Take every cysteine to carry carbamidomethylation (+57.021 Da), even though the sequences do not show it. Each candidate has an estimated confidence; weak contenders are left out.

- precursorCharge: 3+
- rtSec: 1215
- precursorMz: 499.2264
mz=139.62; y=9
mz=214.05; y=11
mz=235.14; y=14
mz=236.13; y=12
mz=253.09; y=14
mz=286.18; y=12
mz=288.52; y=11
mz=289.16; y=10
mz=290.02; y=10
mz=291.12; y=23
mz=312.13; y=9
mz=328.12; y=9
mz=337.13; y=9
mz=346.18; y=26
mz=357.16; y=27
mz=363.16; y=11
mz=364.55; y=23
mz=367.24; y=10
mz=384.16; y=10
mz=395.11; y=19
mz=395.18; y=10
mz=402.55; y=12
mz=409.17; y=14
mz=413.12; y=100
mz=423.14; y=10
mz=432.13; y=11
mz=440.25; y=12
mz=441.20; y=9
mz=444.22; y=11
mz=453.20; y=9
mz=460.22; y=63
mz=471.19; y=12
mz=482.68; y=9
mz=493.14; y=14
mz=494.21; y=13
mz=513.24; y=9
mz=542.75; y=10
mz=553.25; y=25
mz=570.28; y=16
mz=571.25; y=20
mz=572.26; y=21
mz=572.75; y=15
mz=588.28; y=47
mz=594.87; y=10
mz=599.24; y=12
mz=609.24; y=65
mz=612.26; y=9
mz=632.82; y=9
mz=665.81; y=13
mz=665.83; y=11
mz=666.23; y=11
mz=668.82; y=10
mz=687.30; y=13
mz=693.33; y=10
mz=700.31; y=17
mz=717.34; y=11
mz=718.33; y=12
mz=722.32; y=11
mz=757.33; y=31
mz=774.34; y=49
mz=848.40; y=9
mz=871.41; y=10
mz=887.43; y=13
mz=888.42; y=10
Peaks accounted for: 289.16 [y2]; 346.18 [y3]; 460.22 [y4]; 588.28 [y5]; 717.34 [y6]; 774.34 [y7]; 887.43 [y8]; 444.22 [y8^2+]; 253.09 [b2]; 413.12 [b3]; 609.24 [b5]; 722.32 [b6]; 571.25 [y5-NH3]; 700.31 [y6-NH3]; 757.33 [y7-NH3]; 395.11 [b3-H2O]; 357.16 [int(CPV)]; 367.24 [int(PVLG)]
Proposed peptide: DHCPVLGEQNGNR - 99%
Precursor mass error: -4.0 ppm
Explained intensity: 49%
Bonds covered: 9 of 12
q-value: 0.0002
From protein: E3 ubiquitin-protein ligase MIB1 (MIB1, Q86YT6)
Species: Homo sapiens
Stretches of unproven order: D1-H2, P4-V5, N12-R13

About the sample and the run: Organism: Homo sapiens. Conditions of this sample: strain: FreeStyle 293-F; material: cells; treatment: biotinylated GCGR antagonist; dose: 1 µM; time: 10 min. Proteins were subjected to digestion with trypsin.